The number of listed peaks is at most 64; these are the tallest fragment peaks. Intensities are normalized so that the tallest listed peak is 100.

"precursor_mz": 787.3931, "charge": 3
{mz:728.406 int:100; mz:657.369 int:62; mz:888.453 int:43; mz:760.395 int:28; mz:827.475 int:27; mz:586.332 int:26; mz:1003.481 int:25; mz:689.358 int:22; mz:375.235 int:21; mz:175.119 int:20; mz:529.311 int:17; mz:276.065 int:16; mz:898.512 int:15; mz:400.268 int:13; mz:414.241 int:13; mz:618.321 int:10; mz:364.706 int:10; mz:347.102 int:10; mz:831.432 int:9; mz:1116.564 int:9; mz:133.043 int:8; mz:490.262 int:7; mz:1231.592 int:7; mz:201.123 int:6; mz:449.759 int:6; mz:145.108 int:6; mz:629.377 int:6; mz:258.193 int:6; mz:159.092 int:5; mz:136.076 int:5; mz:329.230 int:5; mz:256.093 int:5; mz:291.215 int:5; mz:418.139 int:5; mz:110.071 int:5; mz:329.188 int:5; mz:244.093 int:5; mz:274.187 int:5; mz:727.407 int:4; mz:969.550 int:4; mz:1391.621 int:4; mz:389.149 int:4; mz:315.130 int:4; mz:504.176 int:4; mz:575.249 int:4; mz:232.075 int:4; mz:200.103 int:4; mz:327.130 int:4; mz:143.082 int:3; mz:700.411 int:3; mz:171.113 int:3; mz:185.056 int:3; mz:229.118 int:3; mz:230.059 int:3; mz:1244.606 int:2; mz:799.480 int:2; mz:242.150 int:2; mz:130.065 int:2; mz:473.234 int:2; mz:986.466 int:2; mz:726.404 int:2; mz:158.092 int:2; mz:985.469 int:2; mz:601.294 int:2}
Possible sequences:
1. (+144.10)-LAAEGAAVAAC(+57.02)DLDGAAAQDTVR 0.99
Precursor mass error: +0.6 ppm | Explained intensity: 88% | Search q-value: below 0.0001 | Species: Mus musculus
Fragment annotation: 175.119 y1 +R, 274.187 y2 +V, 375.235 y3 +T, 490.262 y4 +D, 618.321 y5 +Q, 689.358 y6 +A, 760.395 y7 +A, 831.432 y8 +A, 888.453 y9 +G, 1003.481 y10 +D, 1116.564 y11 +L, 1231.592 y12 +D, 1391.621 y13 +C(+57.02), 258.193 b1 +(+144.10)-L, 329.230 b2 +A, 400.268 b3 +A, 529.311 b4 +E, 586.332 b5 +G, 657.369 b6 +A, 728.406 b7 +A, 827.475 b8 +V, 898.512 b9 +A, 969.550 b10 +A, 1244.606 b12 +C(+57.02)D, 158.092 y1-NH3, 473.234 y4-NH3, 601.294 y5-NH3, 985.469 y10-H2O, 629.377 a6, 700.411 a7, 799.480 a8, 143.082 internal-AA, 171.113 internal-AV, 200.103 internal-AQ, 201.123 internal-TV, 229.118 internal-DL, 232.075 internal-AC(+57.02), 242.150 internal-AAV, 244.093 internal-QD, 276.065 internal-C(+57.02)D, 315.130 internal-AQD, 347.102 internal-AC(+57.02)D, 389.149 internal-C(+57.02)DL, 418.139 internal-AAC(+57.02)D, 504.176 internal-C(+57.02)DLD, 133.043 C(cam) immonium, 145.108 tag ion, 986.466 y10-H2O isotope

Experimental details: The sample was obtained from Mus musculus. Proteins were digested with trypsin. Measured on Q Exactive.